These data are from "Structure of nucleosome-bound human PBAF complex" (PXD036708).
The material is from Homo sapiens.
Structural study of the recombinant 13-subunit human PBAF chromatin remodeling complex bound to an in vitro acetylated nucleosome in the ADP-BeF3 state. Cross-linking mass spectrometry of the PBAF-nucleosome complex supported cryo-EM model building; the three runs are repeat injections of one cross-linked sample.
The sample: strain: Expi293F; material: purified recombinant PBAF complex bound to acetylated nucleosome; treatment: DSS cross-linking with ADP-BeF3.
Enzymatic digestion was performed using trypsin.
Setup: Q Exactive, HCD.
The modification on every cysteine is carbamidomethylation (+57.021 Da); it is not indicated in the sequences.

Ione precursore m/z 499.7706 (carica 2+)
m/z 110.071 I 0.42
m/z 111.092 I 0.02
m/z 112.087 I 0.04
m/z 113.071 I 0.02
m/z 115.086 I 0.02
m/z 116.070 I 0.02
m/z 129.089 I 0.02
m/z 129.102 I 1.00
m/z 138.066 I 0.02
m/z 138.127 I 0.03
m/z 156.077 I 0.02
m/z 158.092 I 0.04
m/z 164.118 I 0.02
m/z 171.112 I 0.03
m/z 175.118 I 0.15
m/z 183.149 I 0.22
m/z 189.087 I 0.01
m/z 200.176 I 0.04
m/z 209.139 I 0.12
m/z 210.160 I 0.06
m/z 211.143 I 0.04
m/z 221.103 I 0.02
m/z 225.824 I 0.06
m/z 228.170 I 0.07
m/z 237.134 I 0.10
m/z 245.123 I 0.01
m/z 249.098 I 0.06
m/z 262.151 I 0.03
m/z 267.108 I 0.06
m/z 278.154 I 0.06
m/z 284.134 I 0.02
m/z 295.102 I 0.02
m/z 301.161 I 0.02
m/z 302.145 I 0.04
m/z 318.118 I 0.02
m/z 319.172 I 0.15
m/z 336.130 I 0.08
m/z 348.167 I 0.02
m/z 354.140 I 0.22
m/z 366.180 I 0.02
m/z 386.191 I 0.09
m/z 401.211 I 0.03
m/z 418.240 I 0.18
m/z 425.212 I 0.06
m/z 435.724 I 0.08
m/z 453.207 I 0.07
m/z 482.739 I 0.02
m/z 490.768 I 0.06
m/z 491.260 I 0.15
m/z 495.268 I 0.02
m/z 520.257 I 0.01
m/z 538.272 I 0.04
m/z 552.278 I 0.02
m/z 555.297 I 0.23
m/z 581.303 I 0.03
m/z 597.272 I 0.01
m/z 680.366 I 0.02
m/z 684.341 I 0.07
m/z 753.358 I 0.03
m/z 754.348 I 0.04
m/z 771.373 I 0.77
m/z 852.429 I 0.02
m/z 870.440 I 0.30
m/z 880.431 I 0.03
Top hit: KVSEHVGSR
Reliability: 99%
Mods: none
Calculated mass: 997.5305 Da
Precursor mass error: -3.8 ppm
Specificity: one end was not made by the enzyme
Annotation: {"y1 +R": 175.118, "y2 +S": 262.151, "y3 +G": 319.172, "y4 +V": 418.240, "y5 +H": 555.297, "y5^2+": 278.154, "y6 +E": 684.341, "y7 +S": 771.373, "y7^2+": 386.191, "y8 +V": 870.440, "y8^2+": 435.724, "b2 +KV": 228.170, "b5 +SEH": 581.303, "b6 +V": 680.366, "y1-17": 158.092, "y2-17": 245.123, "y3-18": 301.161, "y3-17": 302.145, "y4-17": 401.211, "y5-17": 538.272, "y7-18": 753.358, "y7-17": 754.348, "y8-18": 852.429, "b2-18": 210.160, "b2-17": 211.143, "a2": 200.176, "precursor-18^2+": 490.768, "precursor-17^2+": 491.260, "internal HV-28": 209.139, "internal HV": 237.134, "internal EH-18": 249.098, "internal EH": 267.108, "internal SEH-18": 336.130, "internal EHV-18": 348.167, "internal SEH": 354.140, "internal EHV": 366.180, "internal VSEH": 453.207, "Imm-H": 110.071, "Imm-R-17": 112.087}